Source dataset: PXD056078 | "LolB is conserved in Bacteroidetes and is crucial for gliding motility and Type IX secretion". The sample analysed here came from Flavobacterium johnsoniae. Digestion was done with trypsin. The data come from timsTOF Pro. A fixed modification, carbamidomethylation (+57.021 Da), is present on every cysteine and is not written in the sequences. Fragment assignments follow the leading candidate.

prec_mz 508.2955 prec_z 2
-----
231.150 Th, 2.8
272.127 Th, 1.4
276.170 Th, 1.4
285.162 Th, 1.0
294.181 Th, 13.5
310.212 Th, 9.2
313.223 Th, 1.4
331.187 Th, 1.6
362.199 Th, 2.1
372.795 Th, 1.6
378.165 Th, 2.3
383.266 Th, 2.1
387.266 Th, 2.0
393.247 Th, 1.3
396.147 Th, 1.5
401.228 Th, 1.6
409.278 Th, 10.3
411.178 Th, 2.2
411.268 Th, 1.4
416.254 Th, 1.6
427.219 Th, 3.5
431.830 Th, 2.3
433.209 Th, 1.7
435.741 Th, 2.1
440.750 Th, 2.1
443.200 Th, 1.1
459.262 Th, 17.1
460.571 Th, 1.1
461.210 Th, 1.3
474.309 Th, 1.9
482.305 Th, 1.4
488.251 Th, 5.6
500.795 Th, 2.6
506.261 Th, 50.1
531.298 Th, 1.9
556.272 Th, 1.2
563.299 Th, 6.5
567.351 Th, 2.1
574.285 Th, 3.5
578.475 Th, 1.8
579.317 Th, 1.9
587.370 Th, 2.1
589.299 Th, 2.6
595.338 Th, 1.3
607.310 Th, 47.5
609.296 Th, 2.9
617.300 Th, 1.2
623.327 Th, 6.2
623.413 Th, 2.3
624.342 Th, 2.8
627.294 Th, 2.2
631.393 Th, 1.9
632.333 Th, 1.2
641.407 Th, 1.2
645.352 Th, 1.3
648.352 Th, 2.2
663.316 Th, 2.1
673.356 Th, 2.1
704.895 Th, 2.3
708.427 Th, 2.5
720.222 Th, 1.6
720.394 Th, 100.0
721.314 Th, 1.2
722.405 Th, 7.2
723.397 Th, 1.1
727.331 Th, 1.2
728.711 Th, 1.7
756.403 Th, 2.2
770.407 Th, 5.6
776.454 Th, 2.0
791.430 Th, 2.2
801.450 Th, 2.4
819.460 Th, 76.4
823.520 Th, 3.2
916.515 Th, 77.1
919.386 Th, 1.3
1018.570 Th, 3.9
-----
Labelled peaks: 294.181 is y2; 506.261 is y4; 607.310 is y5; 720.394 is y6; 819.460 is y7; 916.515 is y8; 409.278 is b4; 722.405 is b7; 276.170 is y2-H2O; 488.251 is y4-H2O; 589.299 is y5-H2O; 801.450 is y7-H2O; 401.228 is y7-H2O(2+); 310.212 is internal PVI; 427.219 is internal ITPD
Sequence: VPVITPDFK - confident, 99%
Calculated mass: 1014.5750 Da; Precursor mass error: +1.4 ppm; Matched intensity: 74%; Bond coverage: 6 of 8; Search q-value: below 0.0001; From protein: UPF0246 protein Fjoh_4905 (Fjoh_4905, A5FA67); Species: Flavobacterium johnsoniae